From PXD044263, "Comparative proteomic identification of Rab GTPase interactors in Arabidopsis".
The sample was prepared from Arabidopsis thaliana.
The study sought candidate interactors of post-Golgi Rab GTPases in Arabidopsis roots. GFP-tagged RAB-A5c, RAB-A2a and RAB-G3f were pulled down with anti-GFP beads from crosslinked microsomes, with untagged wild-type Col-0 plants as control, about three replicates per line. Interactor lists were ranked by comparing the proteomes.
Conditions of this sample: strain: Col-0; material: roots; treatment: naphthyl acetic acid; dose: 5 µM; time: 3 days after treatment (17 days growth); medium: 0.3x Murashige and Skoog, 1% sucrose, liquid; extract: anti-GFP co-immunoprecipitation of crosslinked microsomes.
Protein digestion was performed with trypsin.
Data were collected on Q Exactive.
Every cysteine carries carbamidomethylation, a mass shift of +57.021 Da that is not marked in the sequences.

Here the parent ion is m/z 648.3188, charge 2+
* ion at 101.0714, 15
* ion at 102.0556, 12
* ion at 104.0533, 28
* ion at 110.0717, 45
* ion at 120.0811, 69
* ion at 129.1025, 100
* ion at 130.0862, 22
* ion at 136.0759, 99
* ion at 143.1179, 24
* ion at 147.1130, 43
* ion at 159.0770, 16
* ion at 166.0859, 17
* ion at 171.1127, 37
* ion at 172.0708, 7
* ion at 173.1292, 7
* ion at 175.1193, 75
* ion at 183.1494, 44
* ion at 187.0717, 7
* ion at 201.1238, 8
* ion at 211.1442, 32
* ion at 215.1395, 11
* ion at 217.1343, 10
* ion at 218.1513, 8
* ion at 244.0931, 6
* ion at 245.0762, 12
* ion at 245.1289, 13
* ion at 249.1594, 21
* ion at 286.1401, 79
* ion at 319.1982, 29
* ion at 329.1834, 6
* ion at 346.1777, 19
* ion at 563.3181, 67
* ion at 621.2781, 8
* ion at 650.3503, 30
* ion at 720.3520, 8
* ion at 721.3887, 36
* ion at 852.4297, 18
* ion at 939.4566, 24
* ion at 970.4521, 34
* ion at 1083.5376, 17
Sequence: LGDASMASPFTAK
Chance of being right: 99%
Lower-ranked matches: none
Mass error: +0.2 ppm; Bonds covered: 10 of 12; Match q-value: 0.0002; Observed mass: 1294.623 Da; Order not shown by the fragments: L1-G2, P9-F10
Ion assignments:
* ion at 101.0714, 15 ?
* ion at 102.0556, 12 ?
* ion at 104.0533, 28 immonium M
* ion at 110.0717, 45 ?
* ion at 120.0811, 69 immonium F
* ion at 129.1025, 100 y1-H2O
* ion at 130.0862, 22 y1-NH3
* ion at 136.0759, 99 ?
* ion at 143.1179, 24 a2
* ion at 147.1130, 43 y1
* ion at 159.0770, 16 int AS
* ion at 166.0859, 17 ?
* ion at 171.1127, 37 b2
* ion at 172.0708, 7 ?
* ion at 173.1292, 7 ?
* ion at 175.1193, 75 ?
* ion at 183.1494, 44 ?
* ion at 187.0717, 7 int DA
* ion at 201.1238, 8 y2-NH3
* ion at 211.1442, 32 ?
* ion at 215.1395, 11 ?
* ion at 217.1343, 10 int PF-CO
* ion at 218.1513, 8 y2
* ion at 244.0931, 6 int GDA
* ion at 245.0762, 12 ?
* ion at 245.1289, 13 int PF
* ion at 249.1594, 21 ?
* ion at 286.1401, 79 b3
* ion at 319.1982, 29 y3
* ion at 329.1834, 6 ?
* ion at 346.1777, 19 int PFT
* ion at 563.3181, 67 y5
* ion at 621.2781, 8 ?
* ion at 650.3503, 30 y6
* ion at 720.3520, 8 ?
* ion at 721.3887, 36 y7
* ion at 852.4297, 18 y8
* ion at 939.4566, 24 y9
* ion at 970.4521, 34 ?
* ion at 1083.5376, 17 ?